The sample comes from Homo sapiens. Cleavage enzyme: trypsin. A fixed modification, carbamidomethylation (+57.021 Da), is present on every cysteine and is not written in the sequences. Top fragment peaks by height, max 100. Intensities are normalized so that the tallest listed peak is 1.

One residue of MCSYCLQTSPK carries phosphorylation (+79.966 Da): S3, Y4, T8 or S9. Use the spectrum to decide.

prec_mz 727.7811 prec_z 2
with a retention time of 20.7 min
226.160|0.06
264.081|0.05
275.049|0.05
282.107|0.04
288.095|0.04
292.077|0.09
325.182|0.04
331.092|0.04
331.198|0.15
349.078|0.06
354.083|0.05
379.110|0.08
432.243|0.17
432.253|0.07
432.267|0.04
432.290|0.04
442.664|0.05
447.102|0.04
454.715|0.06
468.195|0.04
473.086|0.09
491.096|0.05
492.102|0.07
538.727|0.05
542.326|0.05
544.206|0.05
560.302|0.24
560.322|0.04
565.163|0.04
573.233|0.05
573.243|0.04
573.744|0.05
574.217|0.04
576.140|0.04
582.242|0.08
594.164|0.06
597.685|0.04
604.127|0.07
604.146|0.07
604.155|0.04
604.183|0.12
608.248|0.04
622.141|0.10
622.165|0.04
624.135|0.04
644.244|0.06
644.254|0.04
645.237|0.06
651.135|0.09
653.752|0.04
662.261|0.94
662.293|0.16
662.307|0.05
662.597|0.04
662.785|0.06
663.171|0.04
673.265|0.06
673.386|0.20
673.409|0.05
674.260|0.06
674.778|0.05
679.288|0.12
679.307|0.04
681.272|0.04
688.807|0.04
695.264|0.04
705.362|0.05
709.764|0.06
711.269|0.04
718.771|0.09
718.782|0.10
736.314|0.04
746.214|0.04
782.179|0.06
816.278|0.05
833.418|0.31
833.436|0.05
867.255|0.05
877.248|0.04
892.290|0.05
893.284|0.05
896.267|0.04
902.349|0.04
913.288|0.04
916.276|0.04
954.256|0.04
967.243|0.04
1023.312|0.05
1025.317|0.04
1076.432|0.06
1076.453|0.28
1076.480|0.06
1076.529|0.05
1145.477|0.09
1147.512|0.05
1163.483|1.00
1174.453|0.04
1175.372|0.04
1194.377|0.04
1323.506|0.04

The site turns out to be Y4: MCSY(ph)CLQTSPK. ion(s): b3 at 379.110, y8^2 at 538.727 and y8 at 1076.453 | fits: Y4 | does not fit: S3. Evidence: y5 at 560.302, y6 at 673.386 and y7 at 833.418. Fits Y4. Does not fit T8. y5 at 560.302, y6 at 673.386 and y7 at 833.418 will fit Y4 but will not fit S9.

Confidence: near certain
Peak assignments: 264.081 (a2), 292.077 (b2), 331.198 (y3), 379.110 (b3), 432.243 (y4), 473.086 (internal CSY(ph)-H2O), 491.096 (internal CSY(ph)), 538.727 (y8^2), 560.302 (y5), 573.243 (y9-H2O^2), 573.744 (y9-H2O^2 M+1), 582.242 (y9^2), 604.127 (b4-H2O), 604.183 (internal SY(ph)CL), 622.141 (b4), 653.752 (y10-NH3^2), 662.261 (y10^2), 673.386 (y6), 718.771 (p-H2O^2), 782.179 (b5), 833.418 (y7), 877.248 (b6-H2O), 1023.312 (b7), 1076.453 (y8), 1145.477 (y9-H2O), 1163.483 (y9), 1194.377 (b9-NH3), 1323.506 (y10)